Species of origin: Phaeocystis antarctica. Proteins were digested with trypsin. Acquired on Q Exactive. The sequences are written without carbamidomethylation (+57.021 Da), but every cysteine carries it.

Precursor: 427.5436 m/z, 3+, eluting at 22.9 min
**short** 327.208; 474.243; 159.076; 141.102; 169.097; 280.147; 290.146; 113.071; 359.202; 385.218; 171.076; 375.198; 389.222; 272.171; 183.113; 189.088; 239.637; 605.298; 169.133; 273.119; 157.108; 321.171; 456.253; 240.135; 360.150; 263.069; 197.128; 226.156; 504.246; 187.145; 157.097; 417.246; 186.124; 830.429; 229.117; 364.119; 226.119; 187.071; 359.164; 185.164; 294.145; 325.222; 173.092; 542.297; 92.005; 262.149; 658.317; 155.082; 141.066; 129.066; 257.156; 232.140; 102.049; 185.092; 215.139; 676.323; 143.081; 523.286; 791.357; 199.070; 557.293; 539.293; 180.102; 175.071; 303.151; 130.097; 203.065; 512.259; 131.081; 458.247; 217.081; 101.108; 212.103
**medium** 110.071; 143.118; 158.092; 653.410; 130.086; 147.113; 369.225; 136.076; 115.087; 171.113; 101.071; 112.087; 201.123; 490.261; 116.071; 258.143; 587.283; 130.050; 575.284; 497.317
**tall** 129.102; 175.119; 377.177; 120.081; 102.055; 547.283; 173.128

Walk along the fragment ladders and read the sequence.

The precursor ion (m/z 427.5436, charge 3+) has a neutral mass of 1279.609 Da.

y series, read from the C-terminus, starting from water plus a proton (19.018):
y1 175.119: +156.101 = R
y2 290.146: +115.027 = D
y3 377.177: +87.031 = S
y4 490.261: +113.084 = L/I
y5 547.283: +57.022 = G
y6 676.323: +129.040 = E
From the last y ion to the intact peptide (MH+): 604.29 = residues left unassigned

The b-ion series, read from the N-terminus, with a start of 1.007 (one proton):
b? 389.222: +388.215 = residues left unassigned
b? 504.246: +115.024 = D
b? 605.298: +101.052 = T
b? 791.357: +186.059 = possibly A + D, or E + G

Combined: [388.215 Da]DTEGLSDR. These steps give only the mass of each gap. Read L as L or I.

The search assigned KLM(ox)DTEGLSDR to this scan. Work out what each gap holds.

The gap of 388.215 is KLM(ox), calculated 388.214.
Its calculated mass is 1279.608 Da, and the precursor gives 1279.609.

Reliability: 99%
Assigned peaks:
101.108	a1
102.055	immonium E
112.087	immonium R-NH3
157.108	y1-H2O
158.092	y1-NH3
175.119	y1
240.135	GLS-H2O internal
258.143	GLS internal
273.119	y2-NH3
290.146	y2
294.145	b5-H2O++
303.151	b5++
325.222	b3-CH4SO
359.164	y3-H2O
360.150	y3-NH3
364.119	M(ox)DT internal
377.177	y3
389.222	b3
490.261	y4
504.246	b4
547.283	y5
587.283	b5-H2O
605.298	b5
658.317	y6-H2O
676.323	y6
791.357	b7